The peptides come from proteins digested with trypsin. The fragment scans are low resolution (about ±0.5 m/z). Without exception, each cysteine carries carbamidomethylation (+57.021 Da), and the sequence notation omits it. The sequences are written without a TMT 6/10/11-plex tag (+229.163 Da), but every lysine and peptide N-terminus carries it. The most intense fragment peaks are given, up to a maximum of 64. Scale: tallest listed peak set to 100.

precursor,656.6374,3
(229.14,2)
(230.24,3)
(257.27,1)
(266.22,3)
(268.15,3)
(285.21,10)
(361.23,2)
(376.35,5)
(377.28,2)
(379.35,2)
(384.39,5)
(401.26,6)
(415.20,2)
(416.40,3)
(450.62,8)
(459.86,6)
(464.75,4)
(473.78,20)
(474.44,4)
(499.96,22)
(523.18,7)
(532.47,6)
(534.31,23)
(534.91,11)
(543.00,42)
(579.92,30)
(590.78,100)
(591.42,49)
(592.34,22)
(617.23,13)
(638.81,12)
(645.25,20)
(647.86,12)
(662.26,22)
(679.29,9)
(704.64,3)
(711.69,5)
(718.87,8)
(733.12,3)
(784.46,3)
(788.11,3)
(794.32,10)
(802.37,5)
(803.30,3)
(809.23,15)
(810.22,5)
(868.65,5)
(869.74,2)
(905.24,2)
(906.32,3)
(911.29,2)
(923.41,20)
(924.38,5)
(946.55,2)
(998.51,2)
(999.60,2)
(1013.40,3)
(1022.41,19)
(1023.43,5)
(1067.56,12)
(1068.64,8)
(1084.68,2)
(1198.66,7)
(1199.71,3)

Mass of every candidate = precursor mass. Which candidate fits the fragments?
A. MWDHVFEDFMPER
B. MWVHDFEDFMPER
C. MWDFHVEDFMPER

Which one? C, MWDFHVEDFMPER.

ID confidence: 99%
Fragment matches: 662.26 b3, 473.78 b5++, 923.41 y7, 1022.41 y8, 809.23 b4, 794.32 y6, 679.29 y5, 718.87 b9++, 523.18 b6++, 401.26 y3, 1023.43 y8 M+1, 924.38 y7 M+1, 810.22 b4 M+1, 784.46 b10++, 906.32 y7-NH3, 361.23 b1